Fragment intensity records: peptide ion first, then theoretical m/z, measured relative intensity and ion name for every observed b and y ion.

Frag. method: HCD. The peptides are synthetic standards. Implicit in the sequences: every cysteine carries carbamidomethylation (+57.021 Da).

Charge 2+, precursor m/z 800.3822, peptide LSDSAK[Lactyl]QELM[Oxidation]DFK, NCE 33
```text
147.113; 100 [y1]
201.123; 15 [b2]
294.181; 59 [y2]
316.150; 9 [b3]
403.182; 8 [b4]
409.208; 7 [y3]
474.219; 14 [b5]
556.244; 47 [y4]
674.336; 10 [b6]
931.437; 8 [b8]
```

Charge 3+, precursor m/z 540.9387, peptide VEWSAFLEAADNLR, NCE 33
```text
175.119; 21 [y1]
229.118; 21 [b2]
288.203; 8 [y2]
294.659; 3 [y5^2]
402.246; 44 [y3]
415.198; 4 [b3]
502.230; 4 [b4]
517.273; 51 [y4]
573.267; 11 [b5]
588.310; 74 [y5]
659.347; 100 [y6]
720.335; 21 [b6]
788.390; 67 [y7]
833.419; 7 [b7]
901.474; 15 [y8]
962.462; 2 [b8]
1048.542; 5 [y9]
1119.579; 6 [y10]
1206.611; 5 [y11]
```

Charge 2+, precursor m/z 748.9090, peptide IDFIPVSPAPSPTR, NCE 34
```text
175.119; 9 [y1]
229.118; 19 [b2]
363.201; 1 [y7^2]
376.187; 29 [b3]
406.717; 2 [y8^2]
504.777; 4 [y10^2]
557.304; 6 [y5]
628.341; 2 [y6]
725.394; 17 [y7]
812.426; 15 [y8]
911.495; 5 [y9]
1008.547; 100 [y10]
1121.631; 4 [y11]
```

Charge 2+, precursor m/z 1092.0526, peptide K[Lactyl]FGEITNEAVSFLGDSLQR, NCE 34
```text
175.119; 46 [y1]
348.192; 31 [b2]
405.213; 30 [b3]
503.294; 57 [y4]
534.256; 27 [b4]
675.342; 31 [y6]
788.426; 25 [y7]
935.495; 22 [y8]
1022.527; 100 [y9]
1121.595; 45 [y10]
1192.632; 54 [y11]
1321.675; 32 [y12]
1435.718; 37 [y13]
1536.765; 64 [y14]
1649.849; 15 [y15]
1835.913; 15 [y17]
```

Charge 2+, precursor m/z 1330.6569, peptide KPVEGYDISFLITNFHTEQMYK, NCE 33
```text
147.113; 39 [y1]
226.155; 55 [b2]
325.223; 52 [b3]
454.266; 100 [b4]
789.378; 81 [b7]
```

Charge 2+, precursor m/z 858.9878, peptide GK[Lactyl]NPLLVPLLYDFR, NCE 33
```text
175.119; 8 [y1]
258.145; 27 [b2]
322.187; 38 [y2]
372.188; 17 [b3]
437.214; 2 [y3]
462.253; 1 [y7^2]
469.241; 3 [b4]
582.325; 3 [b5]
600.278; 4 [y4]
695.409; 4 [b6]
713.362; 3 [y5]
794.477; 4 [b7]
826.446; 2 [y6]
923.499; 100 [y7]
1022.567; 36 [y8]
1135.651; 29 [y9]
1248.735; 5 [y10]
1345.788; 46 [y11]
1459.831; 8 [y12]
```

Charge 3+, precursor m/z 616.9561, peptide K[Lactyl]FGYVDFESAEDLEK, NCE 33
```text
147.113; 25 [y1]
276.155; 17 [y2]
348.192; 31 [b2]
352.677; 3 [y6^2]
389.239; 20 [y3]
405.213; 33 [b3]
504.266; 23 [y4]
568.277; 38 [b4]
633.309; 30 [y5]
667.345; 12 [b5]
704.346; 33 [y6]
782.372; 47 [b6]
791.378; 100 [y7]
920.421; 22 [y8]
929.440; 9 [b7]
1067.489; 6 [y9]
1182.516; 3 [y10]
```

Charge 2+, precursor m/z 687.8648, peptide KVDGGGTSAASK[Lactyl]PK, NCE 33
```text
147.113; 50 [y1]
244.166; 29 [y2]
343.198; 16 [b3]
861.468; 38 [y8]
918.489; 100 [y9]
```